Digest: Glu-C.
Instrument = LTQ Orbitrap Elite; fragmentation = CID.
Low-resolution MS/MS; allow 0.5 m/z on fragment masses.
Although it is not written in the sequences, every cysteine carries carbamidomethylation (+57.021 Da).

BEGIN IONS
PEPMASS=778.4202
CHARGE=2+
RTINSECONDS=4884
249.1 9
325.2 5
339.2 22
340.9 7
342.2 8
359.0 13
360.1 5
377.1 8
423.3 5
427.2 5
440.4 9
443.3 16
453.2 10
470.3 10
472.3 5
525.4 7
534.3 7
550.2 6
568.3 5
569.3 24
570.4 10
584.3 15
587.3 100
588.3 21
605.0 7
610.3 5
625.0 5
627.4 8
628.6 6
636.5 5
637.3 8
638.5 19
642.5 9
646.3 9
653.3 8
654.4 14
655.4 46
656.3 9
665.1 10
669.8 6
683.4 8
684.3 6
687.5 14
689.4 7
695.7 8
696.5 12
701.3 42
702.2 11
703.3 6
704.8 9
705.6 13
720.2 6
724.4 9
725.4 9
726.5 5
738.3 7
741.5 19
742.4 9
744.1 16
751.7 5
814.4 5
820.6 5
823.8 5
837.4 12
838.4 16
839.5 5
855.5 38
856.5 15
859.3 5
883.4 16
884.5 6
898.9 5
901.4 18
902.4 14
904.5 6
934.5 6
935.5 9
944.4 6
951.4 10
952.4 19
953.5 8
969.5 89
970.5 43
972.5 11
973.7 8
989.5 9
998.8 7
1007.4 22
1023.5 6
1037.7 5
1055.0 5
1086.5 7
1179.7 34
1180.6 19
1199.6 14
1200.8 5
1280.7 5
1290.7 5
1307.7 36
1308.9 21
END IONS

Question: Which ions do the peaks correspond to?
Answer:
249.1  y2
339.2  b3-H2O
377.1  y3
453.2  b4-NH3
470.3  b4
569.3  y5-H2O
570.4  y5-H2O 13C
584.3  b5
587.3  y5
588.3  y5 13C
627.4  a6
637.3  b6-H2O
654.4  b12++
655.4  b6
656.3  b6 13C
683.4  y6-H2O
701.3  y6
702.2  y6 13C
724.4  b7-H2O
725.4  b7-NH3
726.5  b7-NH3 13C
814.4  y7
837.4  b8-H2O
838.4  b8-NH3
839.5  b8-NH3 13C
855.5  b8
856.5  b8 13C
883.4  y8-H2O
901.4  y8
951.4  b9-H2O
952.4  b9-NH3
953.5  b9-NH3 13C
969.5  b9
970.5  b9 13C
972.5  y9
1086.5  y10
1179.7  b11
1180.6  b11 13C
1199.6  y11
1200.8  y11 13C
1290.7  b12-NH3
1307.7  b12
1308.9  b12 13C

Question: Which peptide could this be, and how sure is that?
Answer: VEKLNASLNPLQTE
P(correct): 0.99

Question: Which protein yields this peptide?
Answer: Nucleoporin nup211 (nup211, O74424), residues 1297 to 1310.

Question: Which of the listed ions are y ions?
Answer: y2, y3, y5, y6, y7, y8, y9, y10 and y11.

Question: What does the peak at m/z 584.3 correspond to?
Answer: You are looking at b5 at m/z 584.3, which corresponds to the first 5 residues (VEKLN), charge 1+.

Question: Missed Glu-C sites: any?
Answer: n = 1; after E2.